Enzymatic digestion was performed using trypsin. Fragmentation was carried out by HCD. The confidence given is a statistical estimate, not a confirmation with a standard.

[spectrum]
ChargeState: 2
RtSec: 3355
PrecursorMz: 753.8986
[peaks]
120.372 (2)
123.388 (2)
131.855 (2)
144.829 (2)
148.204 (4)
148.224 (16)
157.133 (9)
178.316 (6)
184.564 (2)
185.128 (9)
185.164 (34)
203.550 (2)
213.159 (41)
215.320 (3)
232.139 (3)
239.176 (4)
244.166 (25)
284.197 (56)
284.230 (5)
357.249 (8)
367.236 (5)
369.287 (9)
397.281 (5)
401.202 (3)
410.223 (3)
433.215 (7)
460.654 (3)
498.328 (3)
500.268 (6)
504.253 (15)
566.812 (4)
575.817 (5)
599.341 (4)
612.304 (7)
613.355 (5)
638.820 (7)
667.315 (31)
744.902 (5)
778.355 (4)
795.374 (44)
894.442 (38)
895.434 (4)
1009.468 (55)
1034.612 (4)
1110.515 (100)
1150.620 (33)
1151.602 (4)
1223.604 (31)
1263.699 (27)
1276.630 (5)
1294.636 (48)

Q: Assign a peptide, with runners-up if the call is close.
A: VLALTDVQYANSGR
Confidence: almost certain, 99%
Other contenders: -

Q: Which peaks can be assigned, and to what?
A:
157.13: int LA-28
185.13: int LA
185.16: a2
213.16: b2
232.14: y2
284.20: b3
369.29: a4
397.28: b4
401.20: int ALTD
433.22: y4
498.33: b5
504.25: y5
612.30: y11^2
613.36: b6
638.82: y12-18^2
667.32: y6
795.37: y7
894.44: y8
1009.47: y9
1110.52: y10
1223.60: y11
1276.63: y12-18
1294.64: y12

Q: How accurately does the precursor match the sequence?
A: The calculated value is m/z 753.8992, and the resulting error is -0.8 ppm.

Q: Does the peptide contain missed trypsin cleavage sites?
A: None.